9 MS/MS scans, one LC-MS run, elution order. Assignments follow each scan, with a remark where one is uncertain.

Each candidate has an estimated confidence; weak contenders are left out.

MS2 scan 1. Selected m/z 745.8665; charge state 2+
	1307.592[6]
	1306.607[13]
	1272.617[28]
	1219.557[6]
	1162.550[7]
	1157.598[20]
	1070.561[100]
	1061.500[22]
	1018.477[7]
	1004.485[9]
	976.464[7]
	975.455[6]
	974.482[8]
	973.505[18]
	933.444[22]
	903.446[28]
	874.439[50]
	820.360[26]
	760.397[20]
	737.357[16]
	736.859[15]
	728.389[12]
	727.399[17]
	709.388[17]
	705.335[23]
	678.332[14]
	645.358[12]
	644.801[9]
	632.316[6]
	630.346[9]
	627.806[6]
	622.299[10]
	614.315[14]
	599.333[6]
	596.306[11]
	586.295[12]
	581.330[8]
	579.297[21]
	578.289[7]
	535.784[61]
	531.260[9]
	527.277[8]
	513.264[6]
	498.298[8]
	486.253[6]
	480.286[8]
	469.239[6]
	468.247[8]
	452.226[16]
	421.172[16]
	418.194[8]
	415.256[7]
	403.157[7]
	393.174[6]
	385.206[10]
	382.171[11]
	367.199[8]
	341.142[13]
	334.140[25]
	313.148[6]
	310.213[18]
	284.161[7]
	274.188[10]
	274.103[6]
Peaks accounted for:
y2	274.188
y7	760.397
y8	874.439
y9	973.505
y10	1070.561
y10++	535.784
y11	1157.598
y11++	579.297
y12	1272.617
b3	334.140
b4	421.172
y12-H2O++	627.806
a4	393.174
precursor-H2O++	736.859
precursor-NH3++	737.357
internal-ADS	274.103
internal-SPV	284.161
Top hit: FADSPVNDNSGLVR
Certainty: firm
Monoisotopic mass: 1489.7161 Da
Bond coverage: 7 of 13
Precursor neutral mass: 1489.718 Da

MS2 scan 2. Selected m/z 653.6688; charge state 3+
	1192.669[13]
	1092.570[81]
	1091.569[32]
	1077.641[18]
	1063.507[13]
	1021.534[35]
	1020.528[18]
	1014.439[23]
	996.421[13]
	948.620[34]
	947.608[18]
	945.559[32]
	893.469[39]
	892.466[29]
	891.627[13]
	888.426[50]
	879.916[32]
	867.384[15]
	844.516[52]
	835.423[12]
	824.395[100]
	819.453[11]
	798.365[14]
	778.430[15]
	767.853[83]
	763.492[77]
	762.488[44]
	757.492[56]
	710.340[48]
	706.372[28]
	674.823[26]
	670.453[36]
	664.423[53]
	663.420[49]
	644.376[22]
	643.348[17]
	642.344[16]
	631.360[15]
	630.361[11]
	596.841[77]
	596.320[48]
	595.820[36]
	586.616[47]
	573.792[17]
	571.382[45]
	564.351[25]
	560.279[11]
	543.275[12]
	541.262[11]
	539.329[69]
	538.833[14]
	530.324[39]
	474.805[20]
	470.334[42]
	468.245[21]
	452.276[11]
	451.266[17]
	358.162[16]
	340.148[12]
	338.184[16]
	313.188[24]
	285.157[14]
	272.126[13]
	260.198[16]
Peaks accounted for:
y2	260.198
y4	470.334
y5	571.382
y6	670.453
y7	757.492
y8	844.516
y9	945.559
b3	272.126
b5	468.245
b9	798.365
b11	1014.439
b10-H2O	867.384
b11-H2O	996.421
Top hit: SPSPVGADSSETSSVTPIIK
Certainty: firm
Monoisotopic mass: 1957.9844 Da
Bond coverage: 10 of 19
Precursor neutral mass: 1957.985 Da
Probable co-eluting peptide: IDEGKVVLLYR (2+, m/z 652.88): y2 338.184, b3 358.162, y3 451.266, b5 543.275, y4 564.351, b6 642.344, y5 663.420, y6 762.488, y8 947.608

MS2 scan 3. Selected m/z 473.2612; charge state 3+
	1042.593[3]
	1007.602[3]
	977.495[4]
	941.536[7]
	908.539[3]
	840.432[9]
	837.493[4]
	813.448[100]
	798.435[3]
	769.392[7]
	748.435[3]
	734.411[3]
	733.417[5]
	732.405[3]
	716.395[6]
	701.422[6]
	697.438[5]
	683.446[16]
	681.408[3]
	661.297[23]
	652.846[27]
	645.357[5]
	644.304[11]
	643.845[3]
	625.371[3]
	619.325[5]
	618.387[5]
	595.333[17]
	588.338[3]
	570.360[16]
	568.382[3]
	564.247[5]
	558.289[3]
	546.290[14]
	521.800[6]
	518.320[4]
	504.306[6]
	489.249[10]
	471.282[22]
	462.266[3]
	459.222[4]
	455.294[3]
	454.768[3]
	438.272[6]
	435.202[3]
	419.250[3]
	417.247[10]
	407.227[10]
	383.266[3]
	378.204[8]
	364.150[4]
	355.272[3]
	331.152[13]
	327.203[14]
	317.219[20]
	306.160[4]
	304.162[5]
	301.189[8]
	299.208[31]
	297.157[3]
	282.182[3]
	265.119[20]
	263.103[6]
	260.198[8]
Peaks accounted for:
y2	304.162
y3	417.247
y4	546.290
y5	645.357
y6	716.395
y7	813.448
y7++	407.227
y8	941.536
y9	1042.593
y9++	521.800
y10++	595.333
y11++	652.846
y8-H2O++	462.266
y11-H2O++	643.845
b4-H2O	459.222
internal-DF	263.103
internal-TKP	327.203
internal-DFT	364.150
Top hit: LDFTKPAVELER
Certainty: firm
Monoisotopic mass: 1416.7613 Da
Bond coverage: 10 of 11
Precursor neutral mass: 1416.762 Da

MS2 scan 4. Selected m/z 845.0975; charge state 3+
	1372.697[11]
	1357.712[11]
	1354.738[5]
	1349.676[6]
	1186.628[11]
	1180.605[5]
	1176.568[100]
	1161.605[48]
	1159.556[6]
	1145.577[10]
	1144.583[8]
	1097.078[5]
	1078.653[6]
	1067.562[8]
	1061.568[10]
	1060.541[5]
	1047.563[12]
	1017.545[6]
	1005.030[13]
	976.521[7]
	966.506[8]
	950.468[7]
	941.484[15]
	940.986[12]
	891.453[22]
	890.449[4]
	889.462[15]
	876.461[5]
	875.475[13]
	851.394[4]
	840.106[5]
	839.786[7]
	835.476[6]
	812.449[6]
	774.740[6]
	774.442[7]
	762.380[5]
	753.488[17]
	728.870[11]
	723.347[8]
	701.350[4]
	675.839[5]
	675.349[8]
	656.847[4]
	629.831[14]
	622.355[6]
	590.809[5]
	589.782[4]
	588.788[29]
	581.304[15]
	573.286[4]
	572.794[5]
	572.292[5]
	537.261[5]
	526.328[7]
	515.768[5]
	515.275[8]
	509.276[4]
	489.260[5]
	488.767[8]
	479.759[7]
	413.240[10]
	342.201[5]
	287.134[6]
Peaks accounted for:
y4	537.261
y5	723.347
y6	851.394
y7	950.468
y9	1176.568
y9++	588.788
y11	1372.697
y20++	1145.577
b7	762.380
b8	875.475
b9	976.521
b9++	488.767
b10	1047.563
b11	1161.605
b11++	581.304
b12++	629.831
b13	1357.712
y9-NH3	1159.556
b9-H2O++	479.759
b10-H2O++	515.275
b10-NH3++	515.768
b11-NH3	1144.583
b11-H2O++	572.292
b11-NH3++	572.794
internal-TAN	287.134
Top hit: SRLQGYGITANPVPEVQWNFEK
Certainty: firm
Monoisotopic mass: 2532.2761 Da
Bond coverage: 12 of 21
Precursor neutral mass: 2532.271 Da
Probable co-eluting peptide: VLEALKVPLDFEYKDAGTEVVAK (3+, m/z 845.46): b3 342.201, b4 413.240, b7 753.488, y9 889.462, b10 1078.653

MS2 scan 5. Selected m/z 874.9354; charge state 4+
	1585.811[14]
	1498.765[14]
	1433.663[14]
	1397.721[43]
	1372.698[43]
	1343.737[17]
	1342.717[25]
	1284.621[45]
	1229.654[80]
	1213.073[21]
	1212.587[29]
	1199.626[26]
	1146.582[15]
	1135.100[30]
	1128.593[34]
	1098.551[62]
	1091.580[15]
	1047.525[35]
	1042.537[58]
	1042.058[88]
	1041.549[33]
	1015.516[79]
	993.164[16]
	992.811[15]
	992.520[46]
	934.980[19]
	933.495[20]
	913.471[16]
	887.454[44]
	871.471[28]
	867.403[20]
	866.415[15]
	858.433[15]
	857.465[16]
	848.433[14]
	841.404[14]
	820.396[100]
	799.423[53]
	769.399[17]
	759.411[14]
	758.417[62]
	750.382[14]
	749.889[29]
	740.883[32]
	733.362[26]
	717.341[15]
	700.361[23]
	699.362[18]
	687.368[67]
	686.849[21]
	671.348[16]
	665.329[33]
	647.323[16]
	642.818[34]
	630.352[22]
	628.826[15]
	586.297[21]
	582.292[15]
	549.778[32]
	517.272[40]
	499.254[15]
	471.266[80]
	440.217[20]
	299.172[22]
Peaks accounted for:
y5	471.266
y6	586.297
y7	733.362
y8	820.396
y9	933.495
y10	1047.525
y11	1146.582
y13	1372.698
y13++	686.849
y11-H2O	1128.593
y25-H2O++	1284.621
internal-ANI	299.172
internal-PEVN	440.217
Top hit: NVPLTGESLASADANISQLNEPEVNISFDPAGAR
Certainty: tentative
Precursor neutral mass: 3495.712 Da

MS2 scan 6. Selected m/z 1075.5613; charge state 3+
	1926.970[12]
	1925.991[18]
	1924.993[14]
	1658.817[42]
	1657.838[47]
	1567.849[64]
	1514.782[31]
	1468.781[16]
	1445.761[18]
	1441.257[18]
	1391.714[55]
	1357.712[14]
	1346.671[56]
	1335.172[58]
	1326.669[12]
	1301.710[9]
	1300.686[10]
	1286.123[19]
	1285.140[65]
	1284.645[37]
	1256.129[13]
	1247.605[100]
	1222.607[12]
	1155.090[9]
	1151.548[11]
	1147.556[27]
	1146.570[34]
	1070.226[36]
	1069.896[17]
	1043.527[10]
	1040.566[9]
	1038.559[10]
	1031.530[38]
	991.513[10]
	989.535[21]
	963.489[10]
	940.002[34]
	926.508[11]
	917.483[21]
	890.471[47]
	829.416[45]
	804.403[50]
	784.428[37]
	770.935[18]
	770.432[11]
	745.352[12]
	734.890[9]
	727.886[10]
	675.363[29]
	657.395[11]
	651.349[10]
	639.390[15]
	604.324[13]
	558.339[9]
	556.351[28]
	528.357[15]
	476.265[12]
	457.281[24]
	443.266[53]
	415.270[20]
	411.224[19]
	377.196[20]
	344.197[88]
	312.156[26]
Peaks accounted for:
y3	377.196
y4	476.265
y5	604.324
y6	675.363
y7	804.403
y8	917.483
y9	1031.530
y10	1146.570
y11	1247.605
y12	1346.671
y13	1445.761
y15	1657.838
y15++	829.416
y18	1924.993
y23++	1256.129
y24++	1284.645
y25++	1335.172
y26++	1391.714
y27++	1441.257
y28++	1514.782
b3	344.197
b4	443.266
b5	556.351
b6	657.395
b12	1300.686
b13	1357.712
b14++	727.886
b15	1567.849
b15++	784.428
b17++	890.471
b18++	940.002
b19++	989.535
y21-NH3++	1147.556
y25-NH3++	1326.669
b6-H2O	639.390
a4	415.270
a5	528.357
precursor-NH3+++	1069.896
internal-PDV	312.156
internal-PDVV	411.224
internal-PFVL	457.281
precursor-NH3+++ isotope	1070.226
y24++ isotope	1285.140
y18 isotope	1925.991
Top hit: VPFVLTGSIRDDGPLPDVVTDNLEAQVAMR
Certainty: firm
Monoisotopic mass: 3223.6547 Da
Bond coverage: 21 of 29
Precursor neutral mass: 3223.662 Da

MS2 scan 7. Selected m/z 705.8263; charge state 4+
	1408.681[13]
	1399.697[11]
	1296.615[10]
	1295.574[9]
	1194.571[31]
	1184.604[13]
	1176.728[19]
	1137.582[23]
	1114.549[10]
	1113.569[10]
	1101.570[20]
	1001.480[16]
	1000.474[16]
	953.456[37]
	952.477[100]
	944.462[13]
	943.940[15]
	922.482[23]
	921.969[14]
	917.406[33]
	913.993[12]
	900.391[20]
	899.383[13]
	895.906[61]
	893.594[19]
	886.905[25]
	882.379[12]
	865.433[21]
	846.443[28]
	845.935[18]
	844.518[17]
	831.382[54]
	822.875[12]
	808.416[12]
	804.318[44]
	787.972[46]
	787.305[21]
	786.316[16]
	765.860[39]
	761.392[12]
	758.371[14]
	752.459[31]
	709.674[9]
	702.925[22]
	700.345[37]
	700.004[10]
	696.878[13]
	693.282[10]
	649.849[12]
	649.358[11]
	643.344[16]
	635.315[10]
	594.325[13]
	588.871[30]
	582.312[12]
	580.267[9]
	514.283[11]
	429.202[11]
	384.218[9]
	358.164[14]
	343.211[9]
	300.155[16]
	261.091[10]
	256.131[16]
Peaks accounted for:
y8	1000.474
y9	1113.569
y10	1184.604
y12	1399.697
y12++	700.345
y13++	765.860
y14++	831.382
y15++	895.906
b7	804.318
b8	917.406
y14-NH3++	822.875
y15-H2O++	886.905
y16-NH3++	943.940
b7-H2O	786.316
b7-NH3	787.305
b8-H2O	899.383
b8-NH3	900.391
internal-ALD	300.155
internal-LDE	358.164
internal-ALDE	429.202
y8 isotope	1001.480
Top hit: MNSIDDQIIEMMNTALDETEKNHK
Certainty: good
Monoisotopic mass: 2819.2776 Da
Bond coverage: 9 of 23
Precursor neutral mass: 2819.276 Da

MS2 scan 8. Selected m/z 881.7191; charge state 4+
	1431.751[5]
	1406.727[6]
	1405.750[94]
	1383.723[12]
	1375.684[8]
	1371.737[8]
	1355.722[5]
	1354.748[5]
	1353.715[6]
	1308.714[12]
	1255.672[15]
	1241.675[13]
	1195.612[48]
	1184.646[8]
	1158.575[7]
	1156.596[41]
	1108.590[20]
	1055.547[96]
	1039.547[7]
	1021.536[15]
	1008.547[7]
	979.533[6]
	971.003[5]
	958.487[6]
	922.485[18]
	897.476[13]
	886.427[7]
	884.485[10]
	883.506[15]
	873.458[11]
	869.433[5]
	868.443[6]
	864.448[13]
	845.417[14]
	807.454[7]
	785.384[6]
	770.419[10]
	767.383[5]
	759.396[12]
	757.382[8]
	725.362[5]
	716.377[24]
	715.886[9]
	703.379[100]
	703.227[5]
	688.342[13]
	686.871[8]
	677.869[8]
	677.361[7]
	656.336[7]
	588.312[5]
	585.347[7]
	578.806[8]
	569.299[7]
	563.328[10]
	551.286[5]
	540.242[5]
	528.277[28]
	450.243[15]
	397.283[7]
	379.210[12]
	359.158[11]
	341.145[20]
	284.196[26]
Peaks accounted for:
y5	588.312
y6	716.377
y7	845.417
y8	958.487
y9	1055.547
y9++	528.277
y10	1156.596
y10++	578.806
y11	1255.672
y12	1383.723
y18++	971.003
b3	284.196
b4	397.283
b6	585.347
b8	770.419
b9	883.506
b14	1371.737
y16-NH3++	869.433
y17-H2O++	897.476
b11-H2O	1039.547
b14-H2O	1353.715
Top hit: VAIIGMANISSLNSIVEGGNSLQVTPLEQNEVAR
Certainty: good
Monoisotopic mass: 3522.8352 Da
Bond coverage: 15 of 33
Precursor neutral mass: 3522.847 Da
Probable co-eluting peptide: AASEPISSVDMLLAGFR (2+, m/z 882.46): b4 359.158, y3 379.210, y5 563.328, y7 807.454, y8 922.485, y10 1108.590, y11 1195.612, y13 1405.750

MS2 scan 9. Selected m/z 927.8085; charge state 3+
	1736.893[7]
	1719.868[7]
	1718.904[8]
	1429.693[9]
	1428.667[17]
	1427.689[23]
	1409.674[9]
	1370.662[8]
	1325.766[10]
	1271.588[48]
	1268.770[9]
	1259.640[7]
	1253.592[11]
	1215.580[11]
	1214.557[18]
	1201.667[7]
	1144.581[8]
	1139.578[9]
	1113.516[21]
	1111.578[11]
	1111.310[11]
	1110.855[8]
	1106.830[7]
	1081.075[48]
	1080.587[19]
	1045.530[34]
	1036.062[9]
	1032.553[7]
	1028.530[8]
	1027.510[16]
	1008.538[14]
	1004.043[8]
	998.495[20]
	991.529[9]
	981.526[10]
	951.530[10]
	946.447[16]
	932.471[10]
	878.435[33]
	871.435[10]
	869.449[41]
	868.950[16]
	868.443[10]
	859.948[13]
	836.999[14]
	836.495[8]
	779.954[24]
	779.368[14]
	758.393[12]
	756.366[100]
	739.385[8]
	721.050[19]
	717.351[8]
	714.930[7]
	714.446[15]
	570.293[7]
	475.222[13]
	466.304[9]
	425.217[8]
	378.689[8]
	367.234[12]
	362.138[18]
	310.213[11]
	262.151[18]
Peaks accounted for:
y2	262.151
y3	425.217
y6	756.366
y6++	378.689
y7	869.449
y8	998.495
y9	1113.516
y10	1214.557
y11	1271.588
y12	1370.662
y13	1427.689
y16	1736.893
y16++	868.950
b3	362.138
b4	475.222
b6	717.351
b9	946.447
b10	1045.530
y11-H2O	1253.592
y13-H2O	1409.674
y16-H2O	1718.904
y16-NH3	1719.868
y16-H2O++	859.948
b5-H2O	570.293
b8-H2O	871.435
b10-H2O	1027.510
internal-PVI	310.213
internal-PVIG	367.234
internal-PVIGV	466.304
Top hit: TMELLETAGVPVIGVGTDELPSFYSR
Certainty: firm
Monoisotopic mass: 2780.3942 Da
Bond coverage: 15 of 25
Precursor neutral mass: 2780.404 Da

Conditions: Sample organism: Myxococcus xanthus DK 1622. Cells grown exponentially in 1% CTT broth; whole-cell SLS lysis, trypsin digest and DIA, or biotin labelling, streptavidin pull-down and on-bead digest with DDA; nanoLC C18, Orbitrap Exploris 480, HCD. Experimental condition: strain: DK1622 background; material: cells. Proteins were cut into peptides with trypsin. Acquisition: HCD on Orbitrap Exploris 480.